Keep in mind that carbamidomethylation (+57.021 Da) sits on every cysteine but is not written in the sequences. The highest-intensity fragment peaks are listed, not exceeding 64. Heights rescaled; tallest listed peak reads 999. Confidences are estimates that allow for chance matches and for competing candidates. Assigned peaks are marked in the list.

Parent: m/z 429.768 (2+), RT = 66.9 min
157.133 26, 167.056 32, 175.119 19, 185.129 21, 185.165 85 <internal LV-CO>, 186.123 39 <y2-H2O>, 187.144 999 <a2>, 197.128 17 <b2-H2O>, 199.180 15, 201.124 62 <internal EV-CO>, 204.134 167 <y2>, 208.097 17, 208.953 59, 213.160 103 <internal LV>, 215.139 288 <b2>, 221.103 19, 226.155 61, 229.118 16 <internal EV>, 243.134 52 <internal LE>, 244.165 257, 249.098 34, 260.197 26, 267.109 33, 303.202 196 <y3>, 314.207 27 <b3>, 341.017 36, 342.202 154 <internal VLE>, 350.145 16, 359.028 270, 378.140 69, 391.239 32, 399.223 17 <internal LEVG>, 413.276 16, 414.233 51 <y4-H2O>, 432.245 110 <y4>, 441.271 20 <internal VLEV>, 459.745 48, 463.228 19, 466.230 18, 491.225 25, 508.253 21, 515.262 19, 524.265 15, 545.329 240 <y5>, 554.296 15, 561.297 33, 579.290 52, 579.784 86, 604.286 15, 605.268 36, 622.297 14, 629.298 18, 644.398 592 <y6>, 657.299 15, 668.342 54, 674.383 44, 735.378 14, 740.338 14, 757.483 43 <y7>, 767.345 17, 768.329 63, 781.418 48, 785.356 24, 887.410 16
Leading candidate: TLVLEVGK
Est. probability: 99%
PTMs: none
Bonds covered: 6 of 7
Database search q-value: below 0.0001
Protein: Aldehyde dehydrogenase (aldH1, O66573)
Protein positions: 84-91
Taxon: Aquifex aeolicus
Residues the ladder does not order: G7-K8

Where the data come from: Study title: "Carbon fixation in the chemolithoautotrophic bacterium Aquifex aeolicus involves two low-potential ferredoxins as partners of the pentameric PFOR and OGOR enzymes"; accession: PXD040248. Sample organism: Aquifex aeolicus. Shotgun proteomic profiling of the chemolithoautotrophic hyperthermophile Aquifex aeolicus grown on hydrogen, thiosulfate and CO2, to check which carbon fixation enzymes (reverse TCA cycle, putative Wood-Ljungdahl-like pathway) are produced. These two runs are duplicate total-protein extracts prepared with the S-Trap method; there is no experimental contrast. Sample details: strain: VF5; material: cells; medium: SME mineral medium with thiosulfate under H2/CO2; time: late exponential phase; extract: total protein extract (5% SDS), S-Trap digestion. Proteins were proteolysed with trypsin. Setup: Q Exactive, HCD.